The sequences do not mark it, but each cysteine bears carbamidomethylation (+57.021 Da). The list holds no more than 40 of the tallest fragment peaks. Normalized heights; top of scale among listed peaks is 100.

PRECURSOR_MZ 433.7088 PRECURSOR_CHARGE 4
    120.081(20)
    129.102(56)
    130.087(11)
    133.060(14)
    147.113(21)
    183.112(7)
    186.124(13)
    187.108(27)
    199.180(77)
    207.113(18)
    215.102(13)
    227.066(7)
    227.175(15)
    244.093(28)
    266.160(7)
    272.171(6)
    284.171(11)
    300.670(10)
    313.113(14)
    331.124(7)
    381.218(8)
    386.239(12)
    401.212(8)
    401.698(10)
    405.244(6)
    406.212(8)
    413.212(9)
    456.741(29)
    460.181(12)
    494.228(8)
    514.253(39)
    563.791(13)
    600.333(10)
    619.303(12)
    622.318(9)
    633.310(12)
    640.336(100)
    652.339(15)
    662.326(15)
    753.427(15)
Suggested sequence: DQSFQVDSGKPHCVK, confident
Error: +0.9 ppm; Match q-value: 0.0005; Precursor neutral mass: 1730.806 Da
Labelled peaks:
120.081  imm F
129.102  y1-18
130.087  y1-17
147.113  y1
186.124  internal-GK
187.108  internal-VD-28
215.102  internal-VD
227.066  b2-17
244.093  b2
313.113  b3-18
331.124  b3
406.212  y3
456.741  y8^2
460.181  b4-18
514.253  y9^2
563.791  y10^2
619.303  y11-17^2

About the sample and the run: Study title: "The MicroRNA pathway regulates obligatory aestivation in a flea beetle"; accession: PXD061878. Organism(s): Psylliodes chrysocephalus. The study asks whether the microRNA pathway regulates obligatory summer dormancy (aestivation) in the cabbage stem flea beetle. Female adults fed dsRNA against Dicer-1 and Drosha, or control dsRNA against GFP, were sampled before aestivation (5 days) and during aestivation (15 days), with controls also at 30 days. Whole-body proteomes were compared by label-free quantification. Sample details: material: whole body, adult females (pool of 4). The enzyme used for digestion was trypsin. Acquisition: HCD on Q Exactive.